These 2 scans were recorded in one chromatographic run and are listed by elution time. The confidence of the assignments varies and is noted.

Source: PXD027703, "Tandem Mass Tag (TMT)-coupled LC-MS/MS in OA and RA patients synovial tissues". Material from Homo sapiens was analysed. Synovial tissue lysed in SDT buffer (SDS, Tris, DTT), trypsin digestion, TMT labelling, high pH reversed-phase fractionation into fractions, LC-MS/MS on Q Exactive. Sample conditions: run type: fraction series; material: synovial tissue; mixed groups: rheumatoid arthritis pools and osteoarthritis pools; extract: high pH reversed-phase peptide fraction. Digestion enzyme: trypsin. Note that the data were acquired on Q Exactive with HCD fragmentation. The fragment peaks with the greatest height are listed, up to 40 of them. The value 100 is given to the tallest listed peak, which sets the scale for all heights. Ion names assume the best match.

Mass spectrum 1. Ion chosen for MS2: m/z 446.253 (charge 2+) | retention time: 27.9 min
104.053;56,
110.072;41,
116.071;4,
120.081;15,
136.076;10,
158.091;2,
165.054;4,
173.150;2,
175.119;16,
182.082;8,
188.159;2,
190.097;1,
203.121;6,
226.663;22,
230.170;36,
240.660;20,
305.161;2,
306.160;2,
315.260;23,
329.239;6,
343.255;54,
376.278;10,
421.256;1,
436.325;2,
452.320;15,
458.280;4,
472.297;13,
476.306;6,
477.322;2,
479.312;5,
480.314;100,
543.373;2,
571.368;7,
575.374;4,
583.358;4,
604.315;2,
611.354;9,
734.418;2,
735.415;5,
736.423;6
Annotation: no ion series assigned
Ranked matches: unknown

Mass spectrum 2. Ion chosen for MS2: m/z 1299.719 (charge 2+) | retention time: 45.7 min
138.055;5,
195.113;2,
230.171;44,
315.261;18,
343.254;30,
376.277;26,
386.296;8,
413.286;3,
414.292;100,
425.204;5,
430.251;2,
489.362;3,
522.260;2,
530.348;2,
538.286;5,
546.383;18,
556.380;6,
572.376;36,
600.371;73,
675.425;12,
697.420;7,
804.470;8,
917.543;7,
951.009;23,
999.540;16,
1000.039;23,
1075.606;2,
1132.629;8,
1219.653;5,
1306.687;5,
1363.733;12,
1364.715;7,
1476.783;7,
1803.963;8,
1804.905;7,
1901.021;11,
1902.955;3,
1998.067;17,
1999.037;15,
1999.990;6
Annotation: no ion series assigned
Ranked matches: unassigned